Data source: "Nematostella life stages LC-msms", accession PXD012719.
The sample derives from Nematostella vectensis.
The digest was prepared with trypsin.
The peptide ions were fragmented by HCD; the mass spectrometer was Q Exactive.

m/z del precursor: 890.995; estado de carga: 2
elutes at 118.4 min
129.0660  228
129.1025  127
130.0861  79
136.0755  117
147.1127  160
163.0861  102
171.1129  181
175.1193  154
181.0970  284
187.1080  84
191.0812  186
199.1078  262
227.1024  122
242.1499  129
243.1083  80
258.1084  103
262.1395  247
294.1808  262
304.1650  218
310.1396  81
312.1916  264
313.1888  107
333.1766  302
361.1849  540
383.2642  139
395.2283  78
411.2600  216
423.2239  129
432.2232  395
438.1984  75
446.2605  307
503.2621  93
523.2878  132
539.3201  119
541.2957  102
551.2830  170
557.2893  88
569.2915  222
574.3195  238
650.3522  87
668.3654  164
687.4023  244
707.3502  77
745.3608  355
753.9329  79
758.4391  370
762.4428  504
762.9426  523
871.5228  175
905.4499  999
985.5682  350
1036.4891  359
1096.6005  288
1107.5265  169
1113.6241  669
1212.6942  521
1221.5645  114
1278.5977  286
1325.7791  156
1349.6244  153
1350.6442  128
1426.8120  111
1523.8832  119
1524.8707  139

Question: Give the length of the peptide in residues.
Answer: Its length is 17 residues.

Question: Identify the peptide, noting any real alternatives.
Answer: GAEPTLVQNLALQLADK
Estimated confidence: 99%
Next best: none found

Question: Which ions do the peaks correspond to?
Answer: y(1) = 147.1127; y(2) = 262.1395; y(3) = 333.1766; y(4) = 446.2605; y(5) = 574.3195; y(6) = 687.4023; y(7) = 758.4391; y(8) = 871.5228; y(9) = 985.5682; y(10) = 1113.6241; y(11) = 1212.6942; y(12) = 1325.7791; y(14) = 1523.8832; y(14)^2 = 762.4428; b(2) = 129.0660; b(3) = 258.1084; b(6) = 569.2915; b(7) = 668.3654; y(1)-18 = 129.1025; y(1)-17 = 130.0861; y(5)-17 = 557.2893; y(10)-17 = 1096.6005; y(14)-17^2 = 753.9329; b(5)-18 = 438.1984; b(6)-18 = 551.2830; b(7)-18 = 650.3522; a(6) = 541.2957; internal PT-28 = 171.1129; internal PT-18 = 181.0970; internal PT = 199.1078; internal EP = 227.1024; internal LQ = 242.1499; internal QN = 243.1083; internal PTL-18 = 294.1808; internal PTL = 312.1916; internal ALQ = 313.1888; internal PTLV = 411.2600; internal PTLVQ = 539.3201; y(14)^2 isotope = 762.9426